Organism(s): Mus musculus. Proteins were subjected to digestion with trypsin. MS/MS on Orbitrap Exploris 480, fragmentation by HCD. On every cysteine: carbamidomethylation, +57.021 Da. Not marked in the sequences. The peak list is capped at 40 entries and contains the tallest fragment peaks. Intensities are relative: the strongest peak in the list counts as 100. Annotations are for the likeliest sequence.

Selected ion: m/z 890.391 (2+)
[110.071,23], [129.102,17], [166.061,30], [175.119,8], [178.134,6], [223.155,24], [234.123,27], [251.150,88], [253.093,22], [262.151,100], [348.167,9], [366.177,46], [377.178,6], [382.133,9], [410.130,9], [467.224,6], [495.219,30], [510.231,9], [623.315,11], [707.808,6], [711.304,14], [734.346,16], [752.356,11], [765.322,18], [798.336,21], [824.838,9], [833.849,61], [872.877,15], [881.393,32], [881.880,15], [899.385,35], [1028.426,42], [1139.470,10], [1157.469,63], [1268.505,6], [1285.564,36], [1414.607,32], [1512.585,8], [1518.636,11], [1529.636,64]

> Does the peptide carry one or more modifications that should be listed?
No, there is none to report.

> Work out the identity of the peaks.
262.151: y2
251.150: b2
1529.636: y13
1157.469: y10
833.849: y14^2
366.177: b3
1028.426: y9
1285.564: y11
899.385: y8
1414.607: y12
881.393: b7
495.219: b4
223.155: a2
110.071: Imm-H
253.093: int HD
798.336: y7
765.322: y13^2
734.346: b6-18
881.880: parent-17^2
711.304: y6
623.315: b5
752.356: b6
1518.636: b13
382.133: int HDE
348.167: b3-18
824.838: y14-18^2
510.231: int HDEK
175.119: y1
707.808: y12^2
377.178: y3
467.224: a4

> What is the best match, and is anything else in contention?
LHDEKEETSGNYDSR
How sure: 0.99
Next best: none

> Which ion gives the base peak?
m/z 262.151 represents y2, namely the last 2 residues (SR), charge 1+.